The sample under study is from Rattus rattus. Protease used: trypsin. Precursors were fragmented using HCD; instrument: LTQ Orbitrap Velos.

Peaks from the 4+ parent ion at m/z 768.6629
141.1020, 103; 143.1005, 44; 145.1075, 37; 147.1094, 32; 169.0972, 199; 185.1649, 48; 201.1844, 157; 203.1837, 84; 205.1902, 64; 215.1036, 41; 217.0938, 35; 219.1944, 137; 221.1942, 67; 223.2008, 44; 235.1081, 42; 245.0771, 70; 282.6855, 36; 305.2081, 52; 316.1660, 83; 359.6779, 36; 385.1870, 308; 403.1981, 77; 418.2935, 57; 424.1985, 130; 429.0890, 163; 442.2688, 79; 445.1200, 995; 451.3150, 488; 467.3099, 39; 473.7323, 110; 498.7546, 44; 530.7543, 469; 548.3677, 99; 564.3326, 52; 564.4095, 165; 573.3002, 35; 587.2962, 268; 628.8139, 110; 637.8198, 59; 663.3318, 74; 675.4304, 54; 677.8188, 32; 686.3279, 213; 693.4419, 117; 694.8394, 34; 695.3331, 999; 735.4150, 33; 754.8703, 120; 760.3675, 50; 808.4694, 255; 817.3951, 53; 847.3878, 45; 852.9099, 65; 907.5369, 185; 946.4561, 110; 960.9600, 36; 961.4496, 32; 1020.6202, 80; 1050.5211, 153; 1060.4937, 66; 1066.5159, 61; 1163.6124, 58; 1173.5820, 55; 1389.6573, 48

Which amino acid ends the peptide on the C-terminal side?
Lysine (K)

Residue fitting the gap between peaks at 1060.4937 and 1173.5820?
Delta = 113.0883; match: leucine or isoleucine (L/I) (residue mass 113.0841).

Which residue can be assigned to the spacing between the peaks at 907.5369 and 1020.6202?
Difference 113.0833, in line with leucine or isoleucine (L/I) (residue mass 113.0841).

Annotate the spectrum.
- y1, 451.3150
- y3, 693.4419
- y4, 808.4694
- y5, 907.5369
- y6, 1020.6202
- b1, 442.2688
- b3^2, 359.6779
- b4, 847.3878
- b4^2, 424.1985
- b5, 946.4561
- b5^2, 473.7323
- b6, 1060.4937
- b6^2, 530.7543
- b7, 1173.5820
- b7^2, 587.2962
- b8^2, 637.8198
- b9, 1389.6573
- b9^2, 695.3331
- b11^2, 817.3951
- b12^2, 852.9099
- y3-H2O, 675.4304
- b8-H2O^2, 628.8139
- b9-H2O^2, 686.3279
- b14-H2O^2, 960.9600
- b14-NH3^2, 961.4496
- PA-CO internal, 141.1020
- PA internal, 169.0972
- VD internal, 215.1036
- FS-H2O internal, 217.0938
- FS internal, 235.1081
- DE internal, 245.0771
- FPA internal, 316.1660
- PAFS internal, 403.1981
- whole tag, 305.2081

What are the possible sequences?
[iTRAQ8plex]-HM[Oxidation]EEVNLTDFPAFSIIVDELK[iTRAQ8plex] (very strong)

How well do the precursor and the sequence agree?
The calculated m/z comes out at 768.6609, for an error of +2.6 ppm.

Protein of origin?
RCG25289 (Epm2aip1, A6I3J2, Rattus norvegicus), residues 426 to 446.

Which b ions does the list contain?
b1, b3, b4, b5, b6, b7, b8, b9, b11 and b12.

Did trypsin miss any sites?
It has none.